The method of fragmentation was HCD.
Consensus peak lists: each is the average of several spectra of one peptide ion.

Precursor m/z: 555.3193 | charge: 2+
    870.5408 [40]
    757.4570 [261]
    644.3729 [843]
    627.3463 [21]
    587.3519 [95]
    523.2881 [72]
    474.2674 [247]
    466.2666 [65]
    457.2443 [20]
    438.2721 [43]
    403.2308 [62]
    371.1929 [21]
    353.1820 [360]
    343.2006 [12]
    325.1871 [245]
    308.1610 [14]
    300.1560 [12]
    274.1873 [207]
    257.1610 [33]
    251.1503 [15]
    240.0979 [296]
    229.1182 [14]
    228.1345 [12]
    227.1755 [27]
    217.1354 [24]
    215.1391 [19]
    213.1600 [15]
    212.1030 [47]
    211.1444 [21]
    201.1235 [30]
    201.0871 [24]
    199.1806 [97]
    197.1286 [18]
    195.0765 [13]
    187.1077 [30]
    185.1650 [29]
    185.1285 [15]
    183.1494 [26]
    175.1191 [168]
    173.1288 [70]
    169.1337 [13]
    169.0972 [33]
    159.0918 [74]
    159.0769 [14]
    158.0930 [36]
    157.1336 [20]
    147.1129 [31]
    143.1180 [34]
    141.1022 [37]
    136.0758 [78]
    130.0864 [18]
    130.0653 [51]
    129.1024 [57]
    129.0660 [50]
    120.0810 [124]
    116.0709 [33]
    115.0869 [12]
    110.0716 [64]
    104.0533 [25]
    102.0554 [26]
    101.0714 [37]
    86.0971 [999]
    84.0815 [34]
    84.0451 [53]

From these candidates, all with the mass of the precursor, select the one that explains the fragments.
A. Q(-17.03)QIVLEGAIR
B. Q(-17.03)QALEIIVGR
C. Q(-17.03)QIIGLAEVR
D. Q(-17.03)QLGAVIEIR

C fits best.

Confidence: 99%
Marked peaks: a(1)+ at 84.05, immonium L/I at 86.10, immonium Q at 101.07, immonium E at 102.06, internal LA-CO at 157.13, y(1)-NH3+ at 158.09, y(1)+ at 175.12, internal LA at 185.13, internal II-CO at 199.18, internal AE at 201.09, internal EV-CO at 201.12, a(2)+ at 212.10, internal II at 227.18, internal EV at 229.12, b(2)+ at 240.10, y(2)-NH3+ at 257.16, y(2)+ at 274.19, internal AEV at 300.16, a(3)+ at 325.19, b(3)+ at 353.18, internal GLAE at 371.19, y(3)+ at 403.23, a(4)+ at 438.27, y(4)-NH3+ at 457.24, b(4)+ at 466.27, y(4)+ at 474.27, b(5)+ at 523.29, y(5)+ at 587.35, y(6)-NH3+ at 627.35, y(6)+ at 644.37, y(7)+ at 757.46, y(8)+ at 870.54